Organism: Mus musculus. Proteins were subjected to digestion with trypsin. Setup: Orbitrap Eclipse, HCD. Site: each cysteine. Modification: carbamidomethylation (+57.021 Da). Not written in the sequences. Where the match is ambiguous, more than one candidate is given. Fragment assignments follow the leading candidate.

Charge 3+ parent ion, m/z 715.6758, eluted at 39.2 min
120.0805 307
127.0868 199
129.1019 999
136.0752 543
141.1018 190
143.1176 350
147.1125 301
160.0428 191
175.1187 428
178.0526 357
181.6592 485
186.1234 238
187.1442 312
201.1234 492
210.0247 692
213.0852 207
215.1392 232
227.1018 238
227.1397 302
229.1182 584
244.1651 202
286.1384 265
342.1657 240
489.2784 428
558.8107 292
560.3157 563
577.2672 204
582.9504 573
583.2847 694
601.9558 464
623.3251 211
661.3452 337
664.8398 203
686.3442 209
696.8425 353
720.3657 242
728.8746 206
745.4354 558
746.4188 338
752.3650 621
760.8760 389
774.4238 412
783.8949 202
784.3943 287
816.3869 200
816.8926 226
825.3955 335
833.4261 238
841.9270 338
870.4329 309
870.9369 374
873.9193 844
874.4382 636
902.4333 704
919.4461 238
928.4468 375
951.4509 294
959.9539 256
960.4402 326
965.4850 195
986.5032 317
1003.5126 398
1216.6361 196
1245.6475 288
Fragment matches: 175.1187 -> y1, 489.2784 -> y5, 560.3157 -> y6, 745.4354 -> y8, 1003.5126 -> y10, 558.8107 -> y11++, 1245.6475 -> y12, 623.3251 -> y12++, 696.8425 -> y13++, 760.8760 -> y14++, 825.3955 -> y15++, 873.9193 -> y16++, 902.4333 -> y17++, 601.9558 -> y17+++, 959.9539 -> y18++, 227.1397 -> b2, 342.1657 -> b3, 986.5032 -> y10-NH3, 728.8746 -> y14-CH4SO++, 752.3650 -> y14-NH3++, 816.3869 -> y15-H2O++, 816.8926 -> y15-NH3++, 841.9270 -> y16-CH4SO++, 870.4329 -> y17-CH4SO++, 286.1384 -> internal LDG, 870.9369 -> y17-CH4SO++ iso1
ID: (ac)-ALDGPEQM(ox)ELEEGKAGSGLR
Confidence: 0.99
Molecular formula: C88H145N25O35S | Precursor mass error: +0.0 ppm | Explained intensity: 43% | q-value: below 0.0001 | Protein's organism: Mus musculus | Order taken from the database: A1-L2, G13-K14, G16-L19